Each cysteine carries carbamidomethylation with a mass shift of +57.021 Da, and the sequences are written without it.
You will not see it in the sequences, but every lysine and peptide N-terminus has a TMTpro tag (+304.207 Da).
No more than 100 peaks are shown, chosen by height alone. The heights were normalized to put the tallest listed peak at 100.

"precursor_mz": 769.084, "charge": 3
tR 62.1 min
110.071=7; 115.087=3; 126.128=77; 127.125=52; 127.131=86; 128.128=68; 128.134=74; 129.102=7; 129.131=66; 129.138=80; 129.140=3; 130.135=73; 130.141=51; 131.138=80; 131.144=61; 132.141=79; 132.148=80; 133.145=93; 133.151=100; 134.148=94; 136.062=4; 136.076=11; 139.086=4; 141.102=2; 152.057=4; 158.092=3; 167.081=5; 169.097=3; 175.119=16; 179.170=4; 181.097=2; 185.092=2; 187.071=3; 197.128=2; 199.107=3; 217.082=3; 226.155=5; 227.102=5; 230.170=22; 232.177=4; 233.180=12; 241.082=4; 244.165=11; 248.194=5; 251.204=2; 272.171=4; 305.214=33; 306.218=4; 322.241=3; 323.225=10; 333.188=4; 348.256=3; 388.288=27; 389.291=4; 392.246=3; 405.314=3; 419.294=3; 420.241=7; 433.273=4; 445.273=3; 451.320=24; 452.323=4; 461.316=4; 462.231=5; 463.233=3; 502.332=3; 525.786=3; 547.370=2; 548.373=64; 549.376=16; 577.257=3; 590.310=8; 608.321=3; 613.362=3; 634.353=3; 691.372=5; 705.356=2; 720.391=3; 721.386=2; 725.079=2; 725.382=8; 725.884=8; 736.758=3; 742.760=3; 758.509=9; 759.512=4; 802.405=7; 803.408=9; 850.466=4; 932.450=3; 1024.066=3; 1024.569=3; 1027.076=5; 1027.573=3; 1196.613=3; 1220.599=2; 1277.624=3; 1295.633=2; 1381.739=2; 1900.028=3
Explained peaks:
mz,ion
451.320,y1 +K
548.373,y2 +P
758.509,y4 +PL
420.241,b1 +D
725.382,b8-98^2+
392.246,a1
305.214,tag ion
126.128,reporter ion
127.125,reporter ion
127.131,reporter ion
128.128,reporter ion
128.134,reporter ion
129.131,reporter ion
129.138,reporter ion
129.140,reporter ion
130.135,reporter ion
130.141,reporter ion
131.138,reporter ion
131.144,reporter ion
132.141,reporter ion
132.148,reporter ion
133.145,reporter ion
133.151,reporter ion
134.148,reporter ion
306.218,tag ion 13C
452.323,y1 13C
549.376,y2 13C
725.884,b8-98^2+ 13C
759.512,y4 13C
ID: DKENGNNS[Phospho]PLPK (prob. 0.99)
Mods: phosphorylation on S8 | Elemental formula: C78[13C]21H165N20[15N]6O33P | Cleavages seen: 4 of 11 | Protein match: Protein FAM117B (FAM117B, Q6P1L5) | Residues: 442-453 | Protein's organism: Homo sapiens | Residues the ladder does not order: K2-S8, P9-L10

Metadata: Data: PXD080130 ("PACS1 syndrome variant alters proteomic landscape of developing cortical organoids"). Source organism: Homo sapiens. Recorded for this sample: material: cortical organoids. Peptides were generated by digestion with trypsin. The fragmentation method was HCD, and the measurements were made on Orbitrap Fusion Lumos.